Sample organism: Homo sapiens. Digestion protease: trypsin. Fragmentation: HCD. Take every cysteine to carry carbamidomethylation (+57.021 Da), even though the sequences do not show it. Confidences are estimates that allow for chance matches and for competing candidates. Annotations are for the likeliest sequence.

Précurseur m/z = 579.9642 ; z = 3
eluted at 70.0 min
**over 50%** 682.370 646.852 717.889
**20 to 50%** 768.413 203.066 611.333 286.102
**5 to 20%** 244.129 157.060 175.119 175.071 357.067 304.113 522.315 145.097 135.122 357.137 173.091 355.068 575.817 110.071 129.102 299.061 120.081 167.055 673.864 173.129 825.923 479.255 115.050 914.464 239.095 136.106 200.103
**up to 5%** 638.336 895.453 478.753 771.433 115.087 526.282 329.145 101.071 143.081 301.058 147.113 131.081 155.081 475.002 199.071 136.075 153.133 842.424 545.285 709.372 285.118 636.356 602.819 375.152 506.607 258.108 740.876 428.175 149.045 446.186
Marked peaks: y12++ at 682.370; y11++ at 646.852; y13++ at 717.889; y14++ at 768.413; b2 at 203.066; y10++ at 611.333; b3-H2O at 286.102; int TAA at 244.129; y1 at 175.119; a2 at 175.071; b3 at 304.113; y4 at 522.315; int TA-CO at 145.097; b4-H2O at 357.137; int TA at 173.091; y9++ at 575.817; imm(H) at 110.071; y12-NH3++ at 673.864; y15++ at 825.923; y11-NH3++ at 638.336; y7 at 895.453; int AA-CO at 115.087; y8++ at 526.282; imm(Q) at 101.071; int AA at 143.081; int TA-H2O at 155.081; y13-NH3++ at 709.372; y5 at 636.356; y10-NH3++ at 602.819; b4 at 375.152; b5-H2O at 428.175; b5 at 446.186
Candidates:
#1 SDTAAAAVRQMNPHIR (99%)
Modifications: none | Molecular formula: C71H120N26O23S | Calculated mass: 1736.8740 Da | Precursor mass error: -1.9 ppm | Matched intensity: 74% | Species: Homo sapiens | Measured neutral mass: 1736.871 Da